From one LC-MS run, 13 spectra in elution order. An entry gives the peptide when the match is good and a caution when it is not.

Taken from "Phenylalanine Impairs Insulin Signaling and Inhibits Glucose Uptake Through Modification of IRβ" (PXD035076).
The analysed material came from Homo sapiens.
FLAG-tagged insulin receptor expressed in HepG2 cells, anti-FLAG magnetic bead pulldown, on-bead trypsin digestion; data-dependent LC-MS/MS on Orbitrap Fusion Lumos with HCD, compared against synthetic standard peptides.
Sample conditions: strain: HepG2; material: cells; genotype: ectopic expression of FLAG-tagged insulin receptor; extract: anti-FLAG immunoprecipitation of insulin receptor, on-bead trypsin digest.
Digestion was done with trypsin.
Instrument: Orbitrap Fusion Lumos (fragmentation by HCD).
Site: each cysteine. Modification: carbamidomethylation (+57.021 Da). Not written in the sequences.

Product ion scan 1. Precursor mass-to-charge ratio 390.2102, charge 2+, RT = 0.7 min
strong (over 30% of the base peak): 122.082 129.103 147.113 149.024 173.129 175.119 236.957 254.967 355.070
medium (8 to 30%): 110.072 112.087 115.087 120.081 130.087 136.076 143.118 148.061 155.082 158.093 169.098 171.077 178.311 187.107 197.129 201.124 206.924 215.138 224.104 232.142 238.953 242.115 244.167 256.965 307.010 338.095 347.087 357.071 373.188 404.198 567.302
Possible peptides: no peptide assigned
Measured neutral mass: 778.406 Da

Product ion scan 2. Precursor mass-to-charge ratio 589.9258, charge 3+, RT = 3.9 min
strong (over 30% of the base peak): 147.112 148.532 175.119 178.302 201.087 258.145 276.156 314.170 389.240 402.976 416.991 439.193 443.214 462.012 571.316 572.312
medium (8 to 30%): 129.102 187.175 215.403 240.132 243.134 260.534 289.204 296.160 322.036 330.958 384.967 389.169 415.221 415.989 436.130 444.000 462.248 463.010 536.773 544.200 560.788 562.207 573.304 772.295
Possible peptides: no confident match
Measured neutral mass: 1766.756 Da

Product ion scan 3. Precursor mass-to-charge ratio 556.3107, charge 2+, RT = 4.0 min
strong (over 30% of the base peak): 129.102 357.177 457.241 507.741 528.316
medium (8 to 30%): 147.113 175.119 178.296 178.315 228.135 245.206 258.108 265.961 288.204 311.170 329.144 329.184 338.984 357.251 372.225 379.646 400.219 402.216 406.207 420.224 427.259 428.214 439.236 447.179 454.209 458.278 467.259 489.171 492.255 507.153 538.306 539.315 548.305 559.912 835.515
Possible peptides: none found
Measured neutral mass: 1110.607 Da

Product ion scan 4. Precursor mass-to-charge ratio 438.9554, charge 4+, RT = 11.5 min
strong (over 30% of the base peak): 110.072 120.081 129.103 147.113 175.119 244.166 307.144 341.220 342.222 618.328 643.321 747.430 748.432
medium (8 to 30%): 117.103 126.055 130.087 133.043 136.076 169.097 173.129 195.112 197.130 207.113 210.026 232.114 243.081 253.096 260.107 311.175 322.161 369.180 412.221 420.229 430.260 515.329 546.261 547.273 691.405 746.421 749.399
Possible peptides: no confident match
Measured neutral mass: 1751.792 Da

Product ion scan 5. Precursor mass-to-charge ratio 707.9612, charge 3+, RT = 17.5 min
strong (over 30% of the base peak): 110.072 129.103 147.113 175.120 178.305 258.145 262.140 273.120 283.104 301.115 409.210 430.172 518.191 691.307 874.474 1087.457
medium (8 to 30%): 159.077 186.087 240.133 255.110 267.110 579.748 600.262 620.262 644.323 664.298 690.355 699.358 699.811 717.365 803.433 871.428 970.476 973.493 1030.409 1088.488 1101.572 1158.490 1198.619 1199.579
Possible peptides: no reliable match
Measured neutral mass: 2120.862 Da

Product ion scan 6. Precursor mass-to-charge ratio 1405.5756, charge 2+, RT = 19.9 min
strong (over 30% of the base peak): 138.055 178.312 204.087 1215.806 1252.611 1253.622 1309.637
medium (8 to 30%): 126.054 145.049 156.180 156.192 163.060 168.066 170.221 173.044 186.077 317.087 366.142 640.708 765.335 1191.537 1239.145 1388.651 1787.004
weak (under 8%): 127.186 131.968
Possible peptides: no confident match
Measured neutral mass: 2809.137 Da

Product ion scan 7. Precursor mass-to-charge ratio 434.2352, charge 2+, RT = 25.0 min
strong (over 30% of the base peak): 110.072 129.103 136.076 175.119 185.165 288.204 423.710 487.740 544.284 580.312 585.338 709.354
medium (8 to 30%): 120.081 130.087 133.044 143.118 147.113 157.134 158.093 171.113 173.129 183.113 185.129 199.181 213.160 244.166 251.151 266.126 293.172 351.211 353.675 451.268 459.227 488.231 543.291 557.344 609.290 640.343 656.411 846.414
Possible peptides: unidentified
Measured neutral mass: 866.456 Da

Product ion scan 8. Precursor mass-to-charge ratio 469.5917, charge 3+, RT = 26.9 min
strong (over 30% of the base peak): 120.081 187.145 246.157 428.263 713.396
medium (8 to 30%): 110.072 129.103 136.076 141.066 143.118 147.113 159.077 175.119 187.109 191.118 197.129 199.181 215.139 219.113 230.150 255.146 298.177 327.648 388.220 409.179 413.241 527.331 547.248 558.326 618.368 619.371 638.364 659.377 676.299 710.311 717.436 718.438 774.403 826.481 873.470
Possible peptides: unassigned
Measured neutral mass: 1405.753 Da

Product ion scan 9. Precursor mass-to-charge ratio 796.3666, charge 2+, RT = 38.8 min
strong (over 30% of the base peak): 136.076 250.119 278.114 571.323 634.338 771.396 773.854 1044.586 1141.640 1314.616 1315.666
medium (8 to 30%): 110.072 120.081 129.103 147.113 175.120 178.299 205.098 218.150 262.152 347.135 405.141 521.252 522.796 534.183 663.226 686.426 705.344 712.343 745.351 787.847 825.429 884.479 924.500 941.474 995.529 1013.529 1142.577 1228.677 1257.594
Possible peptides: unidentified
Measured neutral mass: 1590.719 Da

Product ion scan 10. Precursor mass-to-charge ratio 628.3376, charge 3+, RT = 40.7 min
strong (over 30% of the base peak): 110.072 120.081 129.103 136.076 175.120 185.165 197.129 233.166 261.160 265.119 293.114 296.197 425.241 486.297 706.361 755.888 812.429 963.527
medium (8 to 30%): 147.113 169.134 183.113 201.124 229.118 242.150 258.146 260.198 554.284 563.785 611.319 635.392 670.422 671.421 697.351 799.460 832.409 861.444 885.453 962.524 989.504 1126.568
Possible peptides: none found
Measured neutral mass: 1881.991 Da

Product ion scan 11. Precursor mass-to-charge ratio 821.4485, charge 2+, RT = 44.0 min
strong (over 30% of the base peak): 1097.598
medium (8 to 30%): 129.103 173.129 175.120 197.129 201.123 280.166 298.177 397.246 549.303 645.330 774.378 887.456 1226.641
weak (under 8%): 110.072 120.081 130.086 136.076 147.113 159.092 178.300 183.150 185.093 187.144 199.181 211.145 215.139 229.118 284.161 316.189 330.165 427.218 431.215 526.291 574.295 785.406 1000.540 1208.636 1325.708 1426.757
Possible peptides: no reliable match
Measured neutral mass: 1640.882 Da

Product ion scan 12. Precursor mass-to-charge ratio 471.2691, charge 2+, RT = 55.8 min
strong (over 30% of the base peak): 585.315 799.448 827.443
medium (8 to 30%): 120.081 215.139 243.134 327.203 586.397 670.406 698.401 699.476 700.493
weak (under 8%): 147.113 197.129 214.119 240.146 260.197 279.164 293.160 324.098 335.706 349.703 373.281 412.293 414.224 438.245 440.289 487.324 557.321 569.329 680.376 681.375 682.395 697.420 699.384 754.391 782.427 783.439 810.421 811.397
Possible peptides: unidentified
Measured neutral mass: 940.524 Da

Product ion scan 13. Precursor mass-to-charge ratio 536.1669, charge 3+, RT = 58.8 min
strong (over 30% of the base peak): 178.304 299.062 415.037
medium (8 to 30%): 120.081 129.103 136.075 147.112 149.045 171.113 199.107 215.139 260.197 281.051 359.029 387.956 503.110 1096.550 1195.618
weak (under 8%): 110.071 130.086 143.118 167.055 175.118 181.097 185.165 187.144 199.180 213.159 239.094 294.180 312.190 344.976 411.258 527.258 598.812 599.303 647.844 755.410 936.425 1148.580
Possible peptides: not identified
Measured neutral mass: 1605.479 Da